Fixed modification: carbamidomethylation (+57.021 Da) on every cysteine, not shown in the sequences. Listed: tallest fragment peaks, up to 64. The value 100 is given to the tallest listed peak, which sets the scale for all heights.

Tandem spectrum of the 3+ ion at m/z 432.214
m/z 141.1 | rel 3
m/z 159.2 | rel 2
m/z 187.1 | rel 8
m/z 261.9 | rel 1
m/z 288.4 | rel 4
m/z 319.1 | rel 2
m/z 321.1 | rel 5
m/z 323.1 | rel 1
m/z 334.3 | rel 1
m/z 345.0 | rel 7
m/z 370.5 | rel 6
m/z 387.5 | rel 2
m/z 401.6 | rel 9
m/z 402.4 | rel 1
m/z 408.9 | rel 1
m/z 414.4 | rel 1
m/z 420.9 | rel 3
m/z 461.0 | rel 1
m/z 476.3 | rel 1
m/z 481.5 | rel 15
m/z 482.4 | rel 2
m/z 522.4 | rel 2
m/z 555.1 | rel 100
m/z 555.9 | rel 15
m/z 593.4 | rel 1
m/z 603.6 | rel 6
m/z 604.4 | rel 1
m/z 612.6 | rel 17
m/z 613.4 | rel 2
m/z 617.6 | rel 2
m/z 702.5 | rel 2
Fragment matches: [(159.2, "b2++ +RC"), (555.1, "b4+ +HT"), (288.4, "y5-H2O++"), (555.9, "b4+ isotope")]
Candidate: RCHTM[Oxidation]AFVTR
P(correct): 85%
Calculated mass: 1293.6070 Da
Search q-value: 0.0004
Organism: Homo sapiens
Neutral mass: 1293.620 Da
Residues the ladder does not order: R1-C2, H3-T4, M5-R10

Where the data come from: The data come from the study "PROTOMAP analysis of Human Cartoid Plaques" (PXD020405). Organism(s): Homo sapiens. The study compares the proteome of ruptured (ulcerated) regions of human carotid atherosclerotic plaques with stable plaque tissue from the same specimens, using the PROTOMAP approach. Digestion of the proteins employed trypsin. How were the ions fragmented? By CID. Fragment masses are of low resolution, good to about 0.5 m/z.